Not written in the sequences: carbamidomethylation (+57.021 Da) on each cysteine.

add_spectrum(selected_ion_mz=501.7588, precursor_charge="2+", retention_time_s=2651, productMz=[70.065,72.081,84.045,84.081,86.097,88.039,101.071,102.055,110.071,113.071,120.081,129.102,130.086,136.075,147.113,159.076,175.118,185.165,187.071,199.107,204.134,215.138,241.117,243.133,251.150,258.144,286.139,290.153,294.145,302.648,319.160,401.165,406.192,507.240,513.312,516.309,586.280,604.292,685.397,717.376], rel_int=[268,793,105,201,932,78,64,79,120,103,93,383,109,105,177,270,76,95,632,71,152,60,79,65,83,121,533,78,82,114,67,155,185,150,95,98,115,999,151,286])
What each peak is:
imm. P: 70.07
imm. V: 72.08
imm. K-NH3: 84.08
imm. L/I: 86.10
a(1): 88.04
y(1)-H2O: 129.10
y(1)-NH3: 130.09
y(1): 147.11
a(2): 159.08
b(2): 187.07
PT internal: 199.11
y(2): 204.13
a(3): 258.14
b(3): 286.14
y(6)^2: 302.65
y(3): 319.16
PTSD internal: 401.17
y(4): 406.19
y(5): 507.24
y(6)-H2O: 586.28
y(6): 604.29
y(7): 717.38
Best candidate: DAVIPTSDGK
P(correct): 99%
Runners-up: none found
Mods: none
Precursor error: +0.1 ppm
Backbone bonds with an ion: 8 of 9
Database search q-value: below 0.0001
From protein: Transglutaminase-like domain-containing protein (MEDL_2369, A0A8S3PUC9)
Protein's organism: Mytilus edulis
Order not fixed by the main ion series: D1-A2

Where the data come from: Sample: Mytilus edulis. Peptides were generated by digestion with trypsin. Which instrument? Q Exactive.